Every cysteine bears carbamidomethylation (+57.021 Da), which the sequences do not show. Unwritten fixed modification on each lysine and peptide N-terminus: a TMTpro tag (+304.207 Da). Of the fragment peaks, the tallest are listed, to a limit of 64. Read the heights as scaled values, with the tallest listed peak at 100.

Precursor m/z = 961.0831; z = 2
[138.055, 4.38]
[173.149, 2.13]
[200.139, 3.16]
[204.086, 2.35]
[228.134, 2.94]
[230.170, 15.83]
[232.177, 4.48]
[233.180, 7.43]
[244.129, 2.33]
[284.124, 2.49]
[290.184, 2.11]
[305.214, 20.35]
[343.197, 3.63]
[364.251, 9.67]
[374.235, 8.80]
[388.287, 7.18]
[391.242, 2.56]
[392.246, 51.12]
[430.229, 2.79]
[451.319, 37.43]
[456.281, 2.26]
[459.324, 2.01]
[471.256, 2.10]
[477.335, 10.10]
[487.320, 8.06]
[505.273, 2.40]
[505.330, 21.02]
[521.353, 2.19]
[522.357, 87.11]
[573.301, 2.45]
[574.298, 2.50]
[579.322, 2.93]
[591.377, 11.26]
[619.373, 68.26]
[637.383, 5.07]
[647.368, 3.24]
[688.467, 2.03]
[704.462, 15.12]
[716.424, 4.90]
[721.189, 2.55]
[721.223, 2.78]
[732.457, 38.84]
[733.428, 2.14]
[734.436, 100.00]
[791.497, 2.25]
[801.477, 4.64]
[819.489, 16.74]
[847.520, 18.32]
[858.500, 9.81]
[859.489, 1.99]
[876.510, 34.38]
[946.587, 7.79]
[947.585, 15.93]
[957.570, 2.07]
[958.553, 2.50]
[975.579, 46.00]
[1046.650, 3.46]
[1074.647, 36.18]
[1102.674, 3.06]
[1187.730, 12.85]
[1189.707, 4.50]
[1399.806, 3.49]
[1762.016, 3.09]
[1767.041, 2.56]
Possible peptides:
1. SINISGVVLPDAK (0.99)
Error: -1.3 ppm | Backbone bonds with an ion: 12 of 12 | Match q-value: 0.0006 | Protein: Galectin-9 (Lgals9, P97840)
Matched peaks:
734.44 → y4
522.36 → y2
619.37 → b3
392.25 → b1
975.58 → b7
732.46 → b4
451.32 → y1
1074.65 → b8
876.51 → b6
505.33 → b2
305.21 → whole tag
847.52 → y5
819.49 → b5
947.59 → a7
704.46 → a4
1187.73 → b9
591.38 → a3
477.34 → a2
858.50 → b6-18
364.25 → a1
487.32 → b2-18
946.59 → y6
637.38 → y3
716.42 → y4-18
801.48 → b5-18
1189.71 → y9
343.20 → int(SGVV)
1399.81 → b11
1046.65 → a8
200.14 → int(IN-28)
1102.67 → y8
228.13 → int(IN)
958.55 → b7-17
284.12 → int(PDA)
244.13 → int(SGV)
791.50 → a5
957.57 → b7-18
859.49 → b6-17

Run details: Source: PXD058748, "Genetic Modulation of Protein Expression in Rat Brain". Organism(s): Rattus norvegicus. Conditions of this sample: material: whole brain. Protein cleavage by trypsin. The spectra come from Orbitrap Fusion, and fragmentation was by HCD.